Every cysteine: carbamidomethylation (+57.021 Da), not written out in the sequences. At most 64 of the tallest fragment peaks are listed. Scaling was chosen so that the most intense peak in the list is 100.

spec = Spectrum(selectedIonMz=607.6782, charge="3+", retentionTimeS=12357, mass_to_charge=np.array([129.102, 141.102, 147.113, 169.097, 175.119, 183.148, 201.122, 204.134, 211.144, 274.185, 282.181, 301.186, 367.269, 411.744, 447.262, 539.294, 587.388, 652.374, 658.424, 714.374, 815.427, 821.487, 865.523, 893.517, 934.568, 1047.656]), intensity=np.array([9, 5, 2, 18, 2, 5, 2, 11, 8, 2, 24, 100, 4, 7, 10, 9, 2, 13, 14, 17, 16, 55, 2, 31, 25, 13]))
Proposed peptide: LRPGDILGALTGDAGIPGK
Confidence in the match: 50%
Alternatives: LRPGDILGALTGDAGLPGK 50%
These differ only by I and L, which have the same mass.
Fragment ions (best match): 147.11 -> y1 +K; 204.13 -> y2 +G; 301.19 -> y3 +P; 714.37 -> y8; 815.43 -> y9 +T; 539.29 -> b5; 652.37 -> b6 +I; 411.74 -> b8 2+ +LG; 893.52 -> b9 +A; 447.26 -> b9 2+; 129.10 -> y1-H2O; 175.12 -> b3-H2O 2+; 865.52 -> a9; 183.15 -> internal IP-CO; 211.14 -> internal IP

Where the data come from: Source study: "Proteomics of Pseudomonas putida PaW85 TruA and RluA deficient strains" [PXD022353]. The origin of the sample is Pseudomonas putida KT2440. Sample conditions: strain: PaW85 (KT2440 isogenic); material: whole cells; genotype: wild type; medium: M9 glucose + casamino acids; time: mid-log phase. Digestion protease: trypsin. Spectrometer: LTQ Orbitrap XL.